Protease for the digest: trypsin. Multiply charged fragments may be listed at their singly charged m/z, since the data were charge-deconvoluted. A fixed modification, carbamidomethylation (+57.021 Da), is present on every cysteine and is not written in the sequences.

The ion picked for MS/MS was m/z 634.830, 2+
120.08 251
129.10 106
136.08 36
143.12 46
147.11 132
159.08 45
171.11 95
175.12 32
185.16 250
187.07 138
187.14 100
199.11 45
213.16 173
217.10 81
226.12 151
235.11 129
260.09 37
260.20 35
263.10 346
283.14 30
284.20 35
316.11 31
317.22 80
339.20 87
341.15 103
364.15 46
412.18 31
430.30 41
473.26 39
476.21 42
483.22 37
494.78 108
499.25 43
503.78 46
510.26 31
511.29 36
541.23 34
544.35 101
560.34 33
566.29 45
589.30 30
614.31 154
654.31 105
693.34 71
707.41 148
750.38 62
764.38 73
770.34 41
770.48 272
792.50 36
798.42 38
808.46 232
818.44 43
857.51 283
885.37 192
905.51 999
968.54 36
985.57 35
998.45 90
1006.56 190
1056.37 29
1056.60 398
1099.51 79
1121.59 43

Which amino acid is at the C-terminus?
That is lysine (K).

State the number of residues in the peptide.
11 residues in total.

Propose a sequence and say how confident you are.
{"FDTPTYNIGLK": "99%"}

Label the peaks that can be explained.
120.08 imm F; 129.10 y1-H2O; 136.08 imm Y; 143.12 internal IG-CO; 147.11 y1; 171.11 internal IG; 199.11 internal TP; 235.11 a2; 260.20 y2; 263.10 b2; 284.20 internal IGL; 317.22 y3; 364.15 b3; 430.30 y4; 476.21 internal PTYN; 494.78 y9-H2O^2+; 503.78 y9^2+; 544.35 y5; 589.30 internal PTYNI; 707.41 y6; 808.46 y7; 905.51 y8; 1006.56 y9; 1121.59 y10

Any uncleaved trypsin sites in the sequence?
Zero.

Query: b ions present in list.
b2 and b3.